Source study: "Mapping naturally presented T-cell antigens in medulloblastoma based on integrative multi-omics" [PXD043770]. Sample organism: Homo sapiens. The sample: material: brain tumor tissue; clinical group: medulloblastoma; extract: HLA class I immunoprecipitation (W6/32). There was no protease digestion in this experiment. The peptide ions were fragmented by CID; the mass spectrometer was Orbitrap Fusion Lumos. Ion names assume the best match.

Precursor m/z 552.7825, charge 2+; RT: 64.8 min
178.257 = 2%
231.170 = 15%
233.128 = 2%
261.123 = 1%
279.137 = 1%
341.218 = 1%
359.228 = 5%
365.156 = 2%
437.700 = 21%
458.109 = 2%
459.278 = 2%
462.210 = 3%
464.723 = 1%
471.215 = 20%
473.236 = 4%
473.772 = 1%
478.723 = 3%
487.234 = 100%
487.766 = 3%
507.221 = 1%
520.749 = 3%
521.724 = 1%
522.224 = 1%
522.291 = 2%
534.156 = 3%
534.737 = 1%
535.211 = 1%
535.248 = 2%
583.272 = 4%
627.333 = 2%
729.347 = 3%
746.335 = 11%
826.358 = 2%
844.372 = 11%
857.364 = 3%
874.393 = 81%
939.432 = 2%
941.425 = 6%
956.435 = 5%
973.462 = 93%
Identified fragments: 231.170 [y2+ +VL], 359.228 [y3+ +Q], 522.291 [y4+ +Y], 583.272 [b5+], 746.335 [b6+ +Y], 874.393 [b7+ +Q], 973.462 [b8+ +V], 341.218 [y3-H2O+], 857.364 [b7-NH3+], 956.435 [b8-NH3+], 535.211 [internal ENYQ]
ID: LPEENYQVL
Confidence: 99%
Alternative assignments: -
Modified residues: none
Molecular formula: C50H77N11O17
Monoisotopic mass: 1103.5499 Da
Precursor error: +0.5 ppm
Backbone bonds with an ion: 4 of 8
Taxon: Homo sapiens
Residues the ladder does not order: L1-N5